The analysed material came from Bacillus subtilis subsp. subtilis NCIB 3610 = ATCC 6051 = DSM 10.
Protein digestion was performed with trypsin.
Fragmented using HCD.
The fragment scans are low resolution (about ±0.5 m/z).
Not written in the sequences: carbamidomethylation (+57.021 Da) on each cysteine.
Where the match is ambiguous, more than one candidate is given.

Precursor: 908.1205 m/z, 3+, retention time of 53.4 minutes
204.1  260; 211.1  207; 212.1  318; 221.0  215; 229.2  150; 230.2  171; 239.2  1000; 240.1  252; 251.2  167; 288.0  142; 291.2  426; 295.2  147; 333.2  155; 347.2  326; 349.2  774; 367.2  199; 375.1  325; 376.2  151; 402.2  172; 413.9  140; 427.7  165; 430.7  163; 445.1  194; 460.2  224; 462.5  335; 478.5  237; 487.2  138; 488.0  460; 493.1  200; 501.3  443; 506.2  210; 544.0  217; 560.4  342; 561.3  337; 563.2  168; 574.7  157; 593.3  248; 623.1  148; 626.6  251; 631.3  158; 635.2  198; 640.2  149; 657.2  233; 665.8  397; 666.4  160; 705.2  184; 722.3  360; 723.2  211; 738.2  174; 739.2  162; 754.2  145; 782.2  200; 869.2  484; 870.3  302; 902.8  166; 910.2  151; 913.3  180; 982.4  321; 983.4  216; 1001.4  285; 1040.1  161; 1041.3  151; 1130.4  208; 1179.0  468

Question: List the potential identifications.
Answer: HTKPGGYLFFMIPNHLFESSQSGK (0.99)

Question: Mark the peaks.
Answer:
- y2+, 204.1
- a2+, 211.1
- b2-H2O+, 221.0
- b2+, 239.2
- y3+, 291.2
- b3-H2O+, 349.2
- b3+, 367.2
- y4-NH3+, 402.2
- b8++, 427.7
- b9++, 501.3
- y5+, 506.2
- y10++, 560.4
- b10++ or y15+++, 574.7
- y6+, 593.3
- y12++, 665.8
- y7+, 722.3
- y7+ isotope, 723.2
- y8+, 869.2
- y8+ isotope, 870.3
- y9+, 982.4
- b9+, 1001.4
- b10-H2O+ or y20++, 1130.4
- y21++, 1179.0

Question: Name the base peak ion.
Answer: The ion b2+ gives the peak at m/z 239.2; it corresponds to the first 2 residues (HT), charge 1+.

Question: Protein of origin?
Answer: Uncharacterized protein YtxK (ytxK, P37876), residues 230 to 253.

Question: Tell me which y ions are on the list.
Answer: y2, y3, y5, y6, y7, y8, y9, y10, y12 and y21.